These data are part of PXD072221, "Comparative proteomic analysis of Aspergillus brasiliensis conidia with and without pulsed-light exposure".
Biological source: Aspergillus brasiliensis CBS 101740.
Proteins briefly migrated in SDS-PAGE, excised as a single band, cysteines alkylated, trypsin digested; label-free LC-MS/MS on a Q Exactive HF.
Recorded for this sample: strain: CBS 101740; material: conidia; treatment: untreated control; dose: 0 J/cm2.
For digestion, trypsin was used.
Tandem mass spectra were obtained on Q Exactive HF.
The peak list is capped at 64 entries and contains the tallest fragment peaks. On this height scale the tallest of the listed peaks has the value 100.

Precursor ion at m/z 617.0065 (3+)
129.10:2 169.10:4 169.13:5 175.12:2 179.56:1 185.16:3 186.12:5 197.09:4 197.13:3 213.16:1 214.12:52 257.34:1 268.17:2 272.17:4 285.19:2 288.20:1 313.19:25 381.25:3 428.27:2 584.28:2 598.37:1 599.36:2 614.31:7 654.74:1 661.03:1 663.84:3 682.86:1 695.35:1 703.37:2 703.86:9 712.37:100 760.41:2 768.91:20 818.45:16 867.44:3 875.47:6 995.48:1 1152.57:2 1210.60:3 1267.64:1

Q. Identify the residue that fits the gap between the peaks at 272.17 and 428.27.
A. Delta = 156.10; match: arginine (R) (residue mass 156.10).

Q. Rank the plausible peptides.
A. VNVIPVSQQQAQERPR - almost certain, 99%

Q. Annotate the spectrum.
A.
y12++	712.37
b2	214.12
b3	313.19
y13++	768.91
y14++	818.45
y12-NH3++	703.86
y10++	614.31
y15++	875.47
int(PV-CO)	169.13
a2	186.12
y2	272.17
b2-NH3	197.09
y10-NH3	1210.60
y11++	663.84
int(VI-CO)	185.16
y7-NH3	867.44
int(PV)	197.13
a3	285.19
y3	428.27
y1	175.12
y12-H2O++	703.37
int(VI)	213.16

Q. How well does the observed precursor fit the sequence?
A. Using the theoretical m/z of 617.0061, one obtains an error of +0.6 ppm.